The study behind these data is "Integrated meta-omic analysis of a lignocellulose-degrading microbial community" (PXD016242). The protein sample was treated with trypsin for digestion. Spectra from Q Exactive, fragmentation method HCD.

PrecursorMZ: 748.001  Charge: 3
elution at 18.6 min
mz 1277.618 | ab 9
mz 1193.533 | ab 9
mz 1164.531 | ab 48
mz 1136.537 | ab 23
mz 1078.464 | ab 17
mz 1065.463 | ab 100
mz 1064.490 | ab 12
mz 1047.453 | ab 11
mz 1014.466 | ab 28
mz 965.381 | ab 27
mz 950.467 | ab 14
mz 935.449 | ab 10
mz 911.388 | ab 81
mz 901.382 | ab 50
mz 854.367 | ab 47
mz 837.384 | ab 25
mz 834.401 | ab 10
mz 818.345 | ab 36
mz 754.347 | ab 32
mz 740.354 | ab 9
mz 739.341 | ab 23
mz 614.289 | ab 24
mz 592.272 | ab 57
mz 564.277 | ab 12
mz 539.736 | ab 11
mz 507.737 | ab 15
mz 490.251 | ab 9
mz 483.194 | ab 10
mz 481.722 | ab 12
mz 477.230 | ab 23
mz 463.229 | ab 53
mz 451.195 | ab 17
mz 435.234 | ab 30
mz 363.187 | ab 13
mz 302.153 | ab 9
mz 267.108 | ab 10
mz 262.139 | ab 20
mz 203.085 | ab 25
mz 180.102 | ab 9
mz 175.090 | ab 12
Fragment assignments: y2 +DK = 262.139, y3 +T = 363.187, y4 +N = 477.230, y5 +H = 614.289, y7 +GM[Oxidation] = 818.345, y8 +M[Oxidation] = 965.381, y8++ = 483.194, y9 +I = 1078.464, y9++ = 539.736, b4 = 463.229, b5 +E = 592.272, b6 +F = 739.341, b7 +D = 854.367, b8 +G = 911.388, b10 +PG = 1065.463, b11 +V = 1164.531, b12 +I = 1277.618, y7-CH4SO = 754.347, y8-CH4SO = 901.382, y8-CH4SO++ = 451.195, y9-CH4SO = 1014.466, y9-CH4SO++ = 507.737, b10-H2O = 1047.453, a4 = 435.234, a5 = 564.277, a11 = 1136.537, int. HE = 267.108
ID: [Gln->pyro-Glu]-QTIHEFDGPGVIM[Oxidation]GM[Oxidation]HNTDK
ID confidence: very high, 99%
PTMs: cyclisation to pyroglutamate on the N-terminus, oxidation on M13 and oxidation on M15
Molecular formula: C95H144N26O33S2
Theoretical neutral mass: 2240.9831 Da
Matched intensity: 83%
Cleavages seen: 13 of 19
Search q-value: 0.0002
Protein match: Isocitrate dehydrogenase [NADP] (Cthe_0285, A3DC45)
Position in protein: 166-185
Protein's organism: Acetivibrio thermocellus
Stretches of unproven order: Q1-H4, P9-G10, G14-M15, D19-K20